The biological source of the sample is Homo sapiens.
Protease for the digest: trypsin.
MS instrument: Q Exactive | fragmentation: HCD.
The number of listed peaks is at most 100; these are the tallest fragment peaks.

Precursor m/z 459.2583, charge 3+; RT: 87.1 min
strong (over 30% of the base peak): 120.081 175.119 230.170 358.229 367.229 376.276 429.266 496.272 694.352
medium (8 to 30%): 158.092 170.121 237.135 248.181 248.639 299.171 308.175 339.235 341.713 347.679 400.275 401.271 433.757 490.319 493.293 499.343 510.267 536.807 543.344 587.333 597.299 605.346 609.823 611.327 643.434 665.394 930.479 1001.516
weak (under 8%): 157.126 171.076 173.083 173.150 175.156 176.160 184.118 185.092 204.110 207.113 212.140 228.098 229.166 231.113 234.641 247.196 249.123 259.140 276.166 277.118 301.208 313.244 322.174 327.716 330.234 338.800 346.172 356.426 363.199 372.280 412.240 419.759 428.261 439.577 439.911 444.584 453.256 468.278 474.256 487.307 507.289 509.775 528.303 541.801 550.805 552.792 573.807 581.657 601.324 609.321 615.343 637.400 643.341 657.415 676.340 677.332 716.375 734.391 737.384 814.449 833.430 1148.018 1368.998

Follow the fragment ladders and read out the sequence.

The precursor at m/z 459.2583 with charge 3+ has a neutral mass of 1374.753 Da.

y series, reading in from the C-terminus, initial value water plus a proton (19.018):
y1 175.119: +156.101 = R
y2 276.166: +101.047 = T
y3 363.199: +87.033 = S
y4 510.267: +147.068 = F
y5 597.299: +87.032 = S
y6 694.352: +97.053 = P
MH+ - last y ion: 681.41 = residues not identified by this step

In the b series, reading runs from the N-terminus and begins at a proton (1.007):
b1 358.229: +357.222 = Q with the terminal +229.16
b2 429.266: +71.037 = A

The complement of y 694.352 lies 253.15 from b 429.266: possibly P + R (order not shown)

Result: (+229.16)-QA{253.15}PSFSTR, incomplete where a mass is shown.

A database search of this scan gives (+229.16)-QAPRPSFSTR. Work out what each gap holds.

Gap 253.15 -> PR (253.154)
Calculated mass 1374.757 Da; observed 1374.753 Da.

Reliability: 0.99
Explained peaks: y(1) at 175.12 | y(2) at 276.17 | y(3) at 363.20 | y(4) at 510.27 | y(5) at 597.30 | y(6) at 694.35 | y(6)²⁺ at 347.68 | y(8)²⁺ at 474.26 | y(9)²⁺ at 509.78 | b(1) at 358.23 | b(2) at 429.27 | b(4)²⁺ at 341.71 | b(6)²⁺ at 433.76 | b(7)²⁺ at 507.29 | b(8)²⁺ at 550.81 | b(9)²⁺ at 601.32 | y(1)-NH3 at 158.09 | y(2)-NH3 at 259.14 | y(3)-NH3 at 346.17 | y(6)-H2O at 676.34 | y(6)-NH3 at 677.33 | y(7)-NH3 at 833.43 | y(8)-NH3 at 930.48 | y(9)-NH3 at 1001.52 | b(2)-NH3 at 412.24 | b(4)-NH3 at 665.39 | b(8)-H2O²⁺ at 541.80 | a(1) at 330.23 | a(2) at 401.27 | parent-H2O³⁺ at 453.26 | immonium F at 120.08 | cleaved tag at 230.17